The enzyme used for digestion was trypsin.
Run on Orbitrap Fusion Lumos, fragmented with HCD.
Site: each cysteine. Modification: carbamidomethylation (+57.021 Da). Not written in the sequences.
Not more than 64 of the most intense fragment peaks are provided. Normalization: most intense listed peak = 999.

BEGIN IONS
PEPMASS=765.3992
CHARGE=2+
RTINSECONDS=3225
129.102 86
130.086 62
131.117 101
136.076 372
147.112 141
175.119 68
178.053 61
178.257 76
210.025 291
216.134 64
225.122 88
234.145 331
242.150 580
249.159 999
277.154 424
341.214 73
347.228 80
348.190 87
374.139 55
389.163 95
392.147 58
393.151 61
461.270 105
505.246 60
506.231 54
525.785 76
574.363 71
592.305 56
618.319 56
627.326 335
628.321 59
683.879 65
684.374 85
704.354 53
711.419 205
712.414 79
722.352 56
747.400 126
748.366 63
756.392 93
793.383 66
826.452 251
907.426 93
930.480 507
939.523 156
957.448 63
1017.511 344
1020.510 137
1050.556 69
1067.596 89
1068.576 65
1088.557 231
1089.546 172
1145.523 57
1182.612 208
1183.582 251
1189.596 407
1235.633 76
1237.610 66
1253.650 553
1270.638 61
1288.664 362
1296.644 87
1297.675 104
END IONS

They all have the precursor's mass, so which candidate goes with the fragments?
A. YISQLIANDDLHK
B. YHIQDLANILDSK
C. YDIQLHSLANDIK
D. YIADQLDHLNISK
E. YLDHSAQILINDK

Choose D, YIADQLDHLNISK.

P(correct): 0.99
Fragment ions:
* 129.10 = y1-H2O
* 130.09 = y1-NH3
* 136.08 = Imm-Y
* 147.11 = y1
* 216.13 = y2-H2O
* 234.15 = y2
* 249.16 = a2
* 277.15 = b2
* 347.23 = y3
* 348.19 = b3
* 461.27 = y4
* 525.79 = y9-NH3++
* 574.36 = y5
* 618.32 = y11-H2O++
* 627.33 = y11++
* 683.88 = y12++
* 704.35 = b6
* 711.42 = y6
* 756.39 = precursor-H2O++
* 826.45 = y7
* 939.52 = y8
* 1050.56 = y9-NH3
* 1067.60 = y9
* 1182.61 = y10
* 1183.58 = b10
* 1235.63 = y11-H2O
* 1253.65 = y11
* 1296.64 = b11
Likely co-fragmented peptide: LQVTASPQSLCGLR [z=2] - y1 175.12, b2 242.15, y8 930.48, y9 1017.51, y10 1088.56, y11 1189.60, y12 1288.66